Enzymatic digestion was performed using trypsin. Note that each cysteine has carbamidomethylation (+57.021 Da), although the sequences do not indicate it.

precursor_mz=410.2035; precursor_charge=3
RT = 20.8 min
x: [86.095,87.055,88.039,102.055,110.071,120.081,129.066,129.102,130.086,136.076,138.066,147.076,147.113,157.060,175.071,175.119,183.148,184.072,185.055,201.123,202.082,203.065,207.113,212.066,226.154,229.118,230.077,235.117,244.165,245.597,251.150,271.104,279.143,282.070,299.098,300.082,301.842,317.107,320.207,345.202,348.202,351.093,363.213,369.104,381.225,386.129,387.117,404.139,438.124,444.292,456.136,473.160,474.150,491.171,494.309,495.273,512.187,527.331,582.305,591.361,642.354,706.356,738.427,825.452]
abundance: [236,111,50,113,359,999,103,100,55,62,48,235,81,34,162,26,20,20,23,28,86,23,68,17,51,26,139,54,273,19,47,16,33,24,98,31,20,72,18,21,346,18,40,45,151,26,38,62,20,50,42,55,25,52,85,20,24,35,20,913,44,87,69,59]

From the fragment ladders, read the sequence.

Given a precursor m/z of 410.2035 and a charge of 3+, the neutral mass equals 1227.589 Da.

From the C-terminus, the y series, with water plus one proton (19.018) as its origin:
y1 147.113: +128.095 = K
y2 244.165: +97.052 = P
y3 381.225: +137.060 = H
y4 494.309: +113.084 = L/I
y5 591.361: +97.052 = P
y6 738.427: +147.066 = F
y7 825.452: +87.025 = S
Interval from the last y ion to the full peptide (MH+): 403.14 = an unread stretch

b ions: N-terminus first, starting mass one proton (1.007):
b2 175.071: +174.064 = maybe S + S
b4 404.139: +229.068 = perhaps D + N (order unknown)
b5 491.171: +87.032 = S

Combined: [174.064][229.068]SFPLHPK. These steps give only the mass of each gap. L is written for L/I.

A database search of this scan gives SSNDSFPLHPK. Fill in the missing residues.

SS accounts for the 174.064 gap (calc. 174.064).
ND accounts for the 229.068 gap (calc. 229.070).
The whole peptide comes to 1227.588 Da, against 1227.589 measured.

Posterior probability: 0.99
Assigned peaks: 120.081 (imm. F), 591.361 (y5), 110.071 (imm. H), 348.202 (PLH internal), 244.165 (y2), 86.095 (imm. L/I), 147.076 (a2), 175.071 (b2), 381.225 (y3), 230.077 (ND internal), 87.055 (imm. N), 129.102 (y1-H2O), 299.098 (SND-H2O internal), 202.082 (SN internal), 494.309 (y4), 147.113 (y1), 317.107 (SND internal), 738.427 (y6), 404.139 (b4), 825.452 (y7), 130.086 (y1-NH3), 473.160 (b5-H2O), 235.117 (HP internal), 491.171 (b5), 226.154 (y2-H2O), 88.039 (imm. D), 251.150 (LH internal), 363.213 (y3-H2O), 387.117 (b4-NH3), 157.060 (b2-H2O), 386.129 (b4-H2O), 474.150 (b5-NH3), 185.055 (DS-H2O internal), 203.065 (DS internal), 184.072 (SN-H2O internal), 495.273 (FPLH internal), 271.104 (b3-H2O)